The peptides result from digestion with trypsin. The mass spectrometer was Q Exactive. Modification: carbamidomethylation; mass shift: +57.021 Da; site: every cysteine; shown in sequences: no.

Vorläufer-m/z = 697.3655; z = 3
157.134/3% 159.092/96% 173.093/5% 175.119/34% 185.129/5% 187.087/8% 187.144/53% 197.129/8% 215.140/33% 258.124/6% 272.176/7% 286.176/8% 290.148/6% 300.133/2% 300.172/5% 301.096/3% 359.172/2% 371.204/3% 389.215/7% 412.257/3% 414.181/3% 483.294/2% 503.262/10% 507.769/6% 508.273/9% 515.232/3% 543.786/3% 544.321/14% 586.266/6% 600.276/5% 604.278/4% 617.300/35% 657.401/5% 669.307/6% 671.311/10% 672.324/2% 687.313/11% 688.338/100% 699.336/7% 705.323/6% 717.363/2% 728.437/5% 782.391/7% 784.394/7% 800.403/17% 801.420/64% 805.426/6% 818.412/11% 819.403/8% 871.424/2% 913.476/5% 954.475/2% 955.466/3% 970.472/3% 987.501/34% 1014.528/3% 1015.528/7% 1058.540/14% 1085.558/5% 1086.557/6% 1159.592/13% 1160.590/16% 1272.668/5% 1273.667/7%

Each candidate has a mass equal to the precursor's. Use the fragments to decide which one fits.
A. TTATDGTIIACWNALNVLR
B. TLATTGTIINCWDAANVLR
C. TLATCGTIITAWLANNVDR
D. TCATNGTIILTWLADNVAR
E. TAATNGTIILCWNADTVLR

TLATCGTIITAWLANNVDR, option C.

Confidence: firm, 99%
Peak annotations:
159.092,imm W
173.093,int(AT)
175.119,y1
187.144,a2
197.129,b2-H2O
215.140,b2
258.124,int(AW)
272.176,int(WL-CO)
286.176,b3
290.148,y2
300.133,int(ANN)
300.172,int(WL)
359.172,int(TAW)
371.204,y3-H2O
389.215,y3
503.262,y4
586.266,b6-H2O
600.276,y5-NH3
604.278,b6
617.300,y5
671.311,y6-NH3
687.313,b7-H2O
688.338,y6
705.323,b7
784.394,y7-NH3
800.403,b8-H2O
801.420,y7
818.412,b8
913.476,b9-H2O
970.472,y8-NH3
987.501,y8
1014.528,b10-H2O
1058.540,y9
1085.558,b11-H2O
1086.557,b11-H2O isotope
1159.592,y10
1160.590,y10 isotope
1272.668,y11
1273.667,y11 isotope
Probably co-isolated: IAAGVAPPDLTAASEALGAALGR/3 at m/z 698.06, with b2 185.129, b5 412.257, b6 483.294, y6 544.321, y7 657.401